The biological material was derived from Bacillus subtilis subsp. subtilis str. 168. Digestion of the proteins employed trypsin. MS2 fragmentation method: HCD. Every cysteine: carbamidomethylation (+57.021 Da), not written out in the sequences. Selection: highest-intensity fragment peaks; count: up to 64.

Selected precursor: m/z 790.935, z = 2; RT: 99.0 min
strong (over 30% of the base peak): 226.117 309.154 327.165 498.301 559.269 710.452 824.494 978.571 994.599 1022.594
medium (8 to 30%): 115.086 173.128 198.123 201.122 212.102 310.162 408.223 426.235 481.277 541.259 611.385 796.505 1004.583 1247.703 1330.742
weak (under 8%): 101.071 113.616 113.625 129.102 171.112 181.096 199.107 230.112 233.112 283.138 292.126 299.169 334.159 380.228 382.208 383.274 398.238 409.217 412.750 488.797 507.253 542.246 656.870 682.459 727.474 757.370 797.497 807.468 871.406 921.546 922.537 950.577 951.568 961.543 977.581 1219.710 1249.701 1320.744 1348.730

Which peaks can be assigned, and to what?
y2+ +VD	233.112
y3+ +T	334.159
y5+ +PQ	559.269
y7+ +PT	757.370
y8+ +N	871.406
b3+ +RLI	383.274
b4+ +D	498.301
b5+ +I	611.385
b6+ +V	710.452
b7+ +N	824.494
b7++	412.750
b8+ +P	921.546
b9+ +T	1022.594
b11+ +PQ	1247.703
y5-H2O+	541.259
y5-NH3+	542.246
b4-NH3+	481.277
b7-NH3+	807.468
b9-H2O+	1004.583
b12-H2O+	1330.742
a6+	682.459
a7+	796.505
a9+	994.599
a11+	1219.710
int. PT-CO	171.112
int. TV-CO	173.128
int. PT-H2O	181.096
int. PQ-CO	198.123
int. PT	199.107
int. TV	201.122
int. NP	212.102
int. PQ	226.117
int. QT	230.112
int. TPQ-H2O	309.154
int. TPQ	327.165
int. PQTV	426.235
imm Q	101.071

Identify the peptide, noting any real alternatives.
RLIDIVNPTPQTVD (confident, 99%)

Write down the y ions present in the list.
y2, y3, y5, y7 and y8.